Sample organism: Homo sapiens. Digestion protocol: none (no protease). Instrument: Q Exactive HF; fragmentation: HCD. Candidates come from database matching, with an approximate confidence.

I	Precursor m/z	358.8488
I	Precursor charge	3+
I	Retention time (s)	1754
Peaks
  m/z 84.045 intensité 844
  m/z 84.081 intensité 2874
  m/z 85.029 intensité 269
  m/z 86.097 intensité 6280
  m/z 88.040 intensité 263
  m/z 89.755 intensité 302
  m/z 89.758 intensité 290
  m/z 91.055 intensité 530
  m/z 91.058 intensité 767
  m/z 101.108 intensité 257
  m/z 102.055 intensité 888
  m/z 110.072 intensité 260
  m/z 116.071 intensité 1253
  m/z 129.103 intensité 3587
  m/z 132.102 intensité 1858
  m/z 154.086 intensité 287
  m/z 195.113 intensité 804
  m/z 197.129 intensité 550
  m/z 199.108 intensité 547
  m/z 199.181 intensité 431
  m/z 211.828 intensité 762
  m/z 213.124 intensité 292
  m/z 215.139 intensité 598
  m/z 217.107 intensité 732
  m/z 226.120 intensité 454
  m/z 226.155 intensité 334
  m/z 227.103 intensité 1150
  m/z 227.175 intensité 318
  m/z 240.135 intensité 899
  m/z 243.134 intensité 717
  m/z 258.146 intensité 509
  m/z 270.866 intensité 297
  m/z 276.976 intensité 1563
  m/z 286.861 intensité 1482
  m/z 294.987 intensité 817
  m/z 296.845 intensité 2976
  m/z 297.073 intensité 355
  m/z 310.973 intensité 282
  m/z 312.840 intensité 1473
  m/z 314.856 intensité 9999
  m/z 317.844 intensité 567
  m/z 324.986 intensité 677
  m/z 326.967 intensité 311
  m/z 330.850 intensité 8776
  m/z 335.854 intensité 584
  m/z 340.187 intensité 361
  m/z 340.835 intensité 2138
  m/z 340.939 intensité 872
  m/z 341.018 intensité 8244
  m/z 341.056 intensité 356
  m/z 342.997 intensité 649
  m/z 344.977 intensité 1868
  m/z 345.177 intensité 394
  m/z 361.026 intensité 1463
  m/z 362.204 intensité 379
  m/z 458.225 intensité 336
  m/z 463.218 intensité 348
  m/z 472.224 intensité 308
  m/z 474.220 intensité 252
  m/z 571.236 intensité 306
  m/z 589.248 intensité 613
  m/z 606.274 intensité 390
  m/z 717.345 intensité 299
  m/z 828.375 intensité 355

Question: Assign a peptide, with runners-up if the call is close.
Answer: KESEDKPEI, 0.99

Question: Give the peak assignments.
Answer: 86.10 is Imm-L/I; 84.08 is Imm-K-NH3; 132.10 is y1; 240.14 is b2-H2O; 102.06 is Imm-E; 84.05 is Imm-E-H2O; 243.13 is y2-H2O; 589.25 is b5; 258.15 is b2; 345.18 is b3; 340.19 is y3-H2O; 463.22 is b8-H2O++; 472.22 is b8++; 571.24 is b5-H2O; 717.35 is b6; 88.04 is Imm-D; 101.11 is a1; 474.22 is b4

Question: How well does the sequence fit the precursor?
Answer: The theoretical m/z is 358.8486, which gives an error of +0.5 ppm.